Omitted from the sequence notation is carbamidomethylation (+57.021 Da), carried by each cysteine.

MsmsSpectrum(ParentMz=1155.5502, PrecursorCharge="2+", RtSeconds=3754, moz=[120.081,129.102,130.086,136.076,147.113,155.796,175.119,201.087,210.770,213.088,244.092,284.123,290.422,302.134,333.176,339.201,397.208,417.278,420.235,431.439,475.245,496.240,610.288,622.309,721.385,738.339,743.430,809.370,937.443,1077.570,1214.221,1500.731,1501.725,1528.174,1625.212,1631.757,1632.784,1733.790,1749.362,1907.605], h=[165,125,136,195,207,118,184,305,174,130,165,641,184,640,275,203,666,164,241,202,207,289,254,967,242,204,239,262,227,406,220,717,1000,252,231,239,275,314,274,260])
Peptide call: AETLYTMGDFEFALVFYHR (90%)
Modified residues: none
Mass error: +1.4 ppm
Intensity explained: 51%
Observed mass: 2309.086 Da
Stretches of unproven order: A1-E2, L4-T6, G8-L14, Y17-H18
Fragment assignments:
120.081 F immonium
136.076 Y immonium
175.119 y1
201.087 b2
284.123 b3-H2O
302.134 b3
397.208 b4-H2O
475.245 y3
622.309 y4
721.385 y5
1500.731 y12
1501.725 y12 13C
1631.757 y13

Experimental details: Species: Homo sapiens. Digestion of the proteins employed trypsin. Spectra were acquired by HCD fragmentation.